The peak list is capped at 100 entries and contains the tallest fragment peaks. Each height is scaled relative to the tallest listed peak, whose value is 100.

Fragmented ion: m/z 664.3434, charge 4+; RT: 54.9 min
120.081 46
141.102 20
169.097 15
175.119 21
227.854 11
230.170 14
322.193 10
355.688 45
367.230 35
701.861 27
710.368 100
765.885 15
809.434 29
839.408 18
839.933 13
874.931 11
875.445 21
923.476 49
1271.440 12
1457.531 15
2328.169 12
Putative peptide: [+229.1629]-HVEDVPAFQALGSLNDLQFFR and a sodium ion in place of a proton (+21.982 Da), position not fixed by the fragments
Reliability: 0.40
Assigned peaks: 710.368 b(4), 923.476 y(16)++, 120.081 immonium F, 355.688 b(4)++, 367.230 b(1), 809.434 b(5), 701.861 y(12)++, 175.119 y(1), 141.102 int PA-CO, 839.408 y(14)++, 765.885 y(13)++, 169.097 int PA, 230.170 tag ion, 874.931 y(15)++, 322.193 y(2)

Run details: The origin of the sample is Homo sapiens. The sample: material: vitreous humor. Digested with trypsin. MS instrument: Orbitrap Exploris 480 | fragmentation: HCD.